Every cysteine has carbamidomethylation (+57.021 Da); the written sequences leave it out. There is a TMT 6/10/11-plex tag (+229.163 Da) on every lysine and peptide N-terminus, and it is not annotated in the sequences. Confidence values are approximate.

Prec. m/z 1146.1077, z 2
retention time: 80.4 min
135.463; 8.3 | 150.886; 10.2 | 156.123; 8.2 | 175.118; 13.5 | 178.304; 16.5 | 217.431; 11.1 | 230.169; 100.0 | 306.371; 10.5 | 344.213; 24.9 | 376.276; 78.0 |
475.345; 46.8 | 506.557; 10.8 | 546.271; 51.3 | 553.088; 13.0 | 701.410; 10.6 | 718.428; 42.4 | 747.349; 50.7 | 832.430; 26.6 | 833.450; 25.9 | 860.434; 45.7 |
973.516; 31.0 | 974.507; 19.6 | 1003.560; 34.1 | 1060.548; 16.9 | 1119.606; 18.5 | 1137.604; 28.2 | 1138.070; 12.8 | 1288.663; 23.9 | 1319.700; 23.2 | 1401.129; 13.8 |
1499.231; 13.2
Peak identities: 376.276 is y1, 475.345 is y2, 718.428 is y4, 833.450 is y5, 1003.560 is y7, 974.507 is y16²⁺, 344.213 is b1, 546.271 is b3, 747.349 is b5, 860.434 is b6, 973.516 is b7, 1060.548 is b8, 1288.663 is b10, 701.410 is y4-NH3, 832.430 is a6, 1137.604 is precursor-NH3²⁺, 230.169 is intact tag
Call: NSDSNLLSLDGLDNEVK
Match probability: 99%
Molecular formula: C91[13C]8H165N23[15N]2O36; Mass error: -2.2 ppm; Intensity explained: 78%; Backbone bonds with an ion: 11 of 16; Protein: Trafficking protein particle complex 8 (Trappc8, A0A286YCX6); Location: 272-288; Order taken from the database: S2-D3, S4-N5, L9-D10, G11-L12, N14-E15

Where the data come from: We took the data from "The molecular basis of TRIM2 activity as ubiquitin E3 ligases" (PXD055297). The study covers Homo sapiens and Mus musculus. Conditions of this sample: method: TMT isobaric labelling, high pH reversed-phase fractionation, nanoLC-MS/MS DDA; fraction: fraction 10. Digestion of the proteins employed trypsin. Fragmentation | HCD.